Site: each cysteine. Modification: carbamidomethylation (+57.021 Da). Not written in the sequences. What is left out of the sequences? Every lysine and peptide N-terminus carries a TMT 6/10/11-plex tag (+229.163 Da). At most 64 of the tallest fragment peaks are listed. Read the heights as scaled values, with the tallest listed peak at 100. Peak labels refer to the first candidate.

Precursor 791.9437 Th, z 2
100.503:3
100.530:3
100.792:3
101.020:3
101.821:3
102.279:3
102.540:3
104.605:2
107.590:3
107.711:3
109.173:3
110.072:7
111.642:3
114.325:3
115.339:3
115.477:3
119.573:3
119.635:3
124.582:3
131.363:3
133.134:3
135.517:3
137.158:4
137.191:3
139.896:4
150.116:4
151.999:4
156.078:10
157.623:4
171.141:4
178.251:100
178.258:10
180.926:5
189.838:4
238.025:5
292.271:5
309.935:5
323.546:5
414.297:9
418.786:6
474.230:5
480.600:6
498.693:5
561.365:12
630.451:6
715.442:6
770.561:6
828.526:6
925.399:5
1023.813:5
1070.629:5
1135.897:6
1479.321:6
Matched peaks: 156.078 y1 +H | 414.297 b2 +AI | 561.365 b3 +F | 715.442 b5 +PG | 828.526 b6 +I | 1070.629 b9 +QGG | 110.072 imm H
Peptide matches: {"AIFPGIQGGPLM[Oxidation]H": 0.85, "AIFPGIQGGP[Oxidation]LMH": 0.10}
Mods: oxidation on M12; Chemical formula: C70[13C]4H116N17[15N]O18S; Theoretical neutral mass: 1581.8540 Da; Matched intensity: 17%; Bonds covered: 6 of 12; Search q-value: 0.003; From protein: Serine hydroxymethyltransferase (glyA, B8FZ69); Location: 253-265; Taxon: Desulfitobacterium hafniense; Specificity: one end was not made by the enzyme

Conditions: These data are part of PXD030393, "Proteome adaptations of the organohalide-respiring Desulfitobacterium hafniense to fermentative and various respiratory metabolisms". The biological source of the sample is Desulfitobacterium hafniense DCB-2. Experimental condition: strain: DCB-2; material: cells; extract: OFF-Gel peptide fraction; fraction: 10. The proteins were cleaved with trypsin. Recorded with HCD fragmentation (instrument: Orbitrap Fusion Lumos).